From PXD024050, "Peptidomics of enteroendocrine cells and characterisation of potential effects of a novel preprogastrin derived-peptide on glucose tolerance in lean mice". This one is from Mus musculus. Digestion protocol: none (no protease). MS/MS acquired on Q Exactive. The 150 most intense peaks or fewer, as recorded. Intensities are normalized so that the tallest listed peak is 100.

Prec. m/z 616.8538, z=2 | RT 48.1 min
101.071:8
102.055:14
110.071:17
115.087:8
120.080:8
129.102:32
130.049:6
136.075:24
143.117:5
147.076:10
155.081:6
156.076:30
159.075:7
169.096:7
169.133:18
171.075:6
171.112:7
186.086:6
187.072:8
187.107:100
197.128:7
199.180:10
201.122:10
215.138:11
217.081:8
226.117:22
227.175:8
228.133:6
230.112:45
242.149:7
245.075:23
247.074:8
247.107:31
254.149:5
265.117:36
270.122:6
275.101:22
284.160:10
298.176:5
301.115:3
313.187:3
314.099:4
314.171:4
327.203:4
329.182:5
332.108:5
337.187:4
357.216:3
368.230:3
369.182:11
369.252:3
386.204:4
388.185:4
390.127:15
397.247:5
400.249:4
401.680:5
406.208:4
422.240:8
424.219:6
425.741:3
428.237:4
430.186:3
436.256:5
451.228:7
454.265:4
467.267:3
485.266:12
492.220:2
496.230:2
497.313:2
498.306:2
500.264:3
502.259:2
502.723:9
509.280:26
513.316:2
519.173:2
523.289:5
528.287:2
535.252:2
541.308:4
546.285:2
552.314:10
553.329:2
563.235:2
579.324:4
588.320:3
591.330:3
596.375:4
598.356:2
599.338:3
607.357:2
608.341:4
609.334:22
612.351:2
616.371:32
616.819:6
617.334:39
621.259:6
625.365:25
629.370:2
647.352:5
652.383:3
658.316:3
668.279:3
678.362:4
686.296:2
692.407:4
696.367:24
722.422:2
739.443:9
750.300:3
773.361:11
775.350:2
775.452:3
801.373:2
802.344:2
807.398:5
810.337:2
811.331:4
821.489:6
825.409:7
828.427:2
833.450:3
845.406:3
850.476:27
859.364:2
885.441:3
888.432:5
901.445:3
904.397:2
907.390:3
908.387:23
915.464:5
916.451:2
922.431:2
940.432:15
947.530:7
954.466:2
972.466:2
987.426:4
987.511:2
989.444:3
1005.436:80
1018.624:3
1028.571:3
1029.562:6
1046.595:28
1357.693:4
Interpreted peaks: 187.107: y2; 608.341: y6; 833.450: y8; 159.075: b2; 400.249: b4; 497.313: b5; 625.365: b6; 313.187: b6++; 722.422: b7; 850.476: b8; 425.741: b8++; 947.530: b9; 1046.595: b10; 169.096: y2-H2O; 254.149: b3-H2O; 607.357: b6-H2O; 1028.571: b10-H2O; 1029.562: b10-NH3; 101.071: immonium Q
Suggested sequence: GTLKPQPQPVPA
Probability: 99%
Mods: none
Chemical formula: C56H93N15O16
Intensity explained: 18%
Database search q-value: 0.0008
Protein's organism: Mus musculus
Observed mass: 1231.693 Da